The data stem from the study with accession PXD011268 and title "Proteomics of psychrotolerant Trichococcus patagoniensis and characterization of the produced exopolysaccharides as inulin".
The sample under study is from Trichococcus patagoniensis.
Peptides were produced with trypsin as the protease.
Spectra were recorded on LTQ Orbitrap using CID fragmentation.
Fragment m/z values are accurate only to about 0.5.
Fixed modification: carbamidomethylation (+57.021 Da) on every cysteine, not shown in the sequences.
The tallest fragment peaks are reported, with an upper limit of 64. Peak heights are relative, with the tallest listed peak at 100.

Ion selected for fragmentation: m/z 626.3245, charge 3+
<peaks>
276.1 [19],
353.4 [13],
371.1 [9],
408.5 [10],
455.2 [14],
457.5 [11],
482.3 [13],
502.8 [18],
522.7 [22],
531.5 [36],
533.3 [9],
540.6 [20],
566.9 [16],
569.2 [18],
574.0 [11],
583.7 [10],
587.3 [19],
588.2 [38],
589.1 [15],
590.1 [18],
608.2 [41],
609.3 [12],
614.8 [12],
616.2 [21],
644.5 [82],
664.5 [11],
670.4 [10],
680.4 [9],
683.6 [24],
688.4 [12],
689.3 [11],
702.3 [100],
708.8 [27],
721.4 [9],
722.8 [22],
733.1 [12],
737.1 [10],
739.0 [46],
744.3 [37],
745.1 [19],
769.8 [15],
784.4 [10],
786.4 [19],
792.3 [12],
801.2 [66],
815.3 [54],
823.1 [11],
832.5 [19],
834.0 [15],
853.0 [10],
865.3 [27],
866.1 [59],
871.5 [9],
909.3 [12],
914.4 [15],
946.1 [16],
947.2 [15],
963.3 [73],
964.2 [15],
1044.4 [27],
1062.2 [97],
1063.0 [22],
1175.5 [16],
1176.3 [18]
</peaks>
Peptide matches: {"LGSNEEGFEVIIEAIEK": "90%"}
Modified residues: none | Elemental formula: C83H133N19O30 | Theoretical neutral mass: 1875.9466 Da | Explained intensity: 48% | Taxon: Trichococcus patagoniensis | Residues the ladder does not order: L1-E9, E13-I15
Fragment assignments:
y2 276.1
y6 702.3
y7 815.3
y8 914.4
b9 963.3
b9++ 482.3
b10 1062.2
b10++ 531.5
b11 1175.5
b11++ 588.2
b12++ 644.5
b15++ 801.2
b16++ 866.1
y3-H2O 371.1
b10-H2O++ or y9++ 522.7
b9 M+1 964.2
b10 M+1 1063.0